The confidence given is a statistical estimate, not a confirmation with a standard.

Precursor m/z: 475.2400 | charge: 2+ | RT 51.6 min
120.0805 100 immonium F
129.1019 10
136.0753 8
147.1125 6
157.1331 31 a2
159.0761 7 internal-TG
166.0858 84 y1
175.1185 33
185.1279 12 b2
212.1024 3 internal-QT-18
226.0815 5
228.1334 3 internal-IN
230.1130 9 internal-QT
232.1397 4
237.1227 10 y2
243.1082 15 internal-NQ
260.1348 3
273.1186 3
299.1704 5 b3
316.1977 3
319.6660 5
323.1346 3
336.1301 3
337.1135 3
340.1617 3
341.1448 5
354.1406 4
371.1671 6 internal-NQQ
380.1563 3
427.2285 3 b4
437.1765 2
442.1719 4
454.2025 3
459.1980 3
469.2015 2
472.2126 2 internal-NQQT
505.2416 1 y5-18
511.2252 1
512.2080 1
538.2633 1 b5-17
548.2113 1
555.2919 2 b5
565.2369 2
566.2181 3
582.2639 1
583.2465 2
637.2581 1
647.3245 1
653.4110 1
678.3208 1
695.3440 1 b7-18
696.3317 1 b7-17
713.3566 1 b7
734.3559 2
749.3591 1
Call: AINQQTGAF
Estimated probability: 0.99
Modifications: none
Formula: C41H64N12O14
Theoretical neutral mass: 948.4665 Da
Matched intensity: 69%
Bonds covered: 6 of 8
Precursor neutral mass: 948.465 Da
Cleavage: one end was not made by the enzyme
Order not shown by the fragments: A1-I2, T6-G7

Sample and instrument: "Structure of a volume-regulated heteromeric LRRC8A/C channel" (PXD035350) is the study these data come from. The study covers Homo sapiens and Mus musculus. The sample was digested using trypsin. Spectra were acquired on Orbitrap Exploris 480.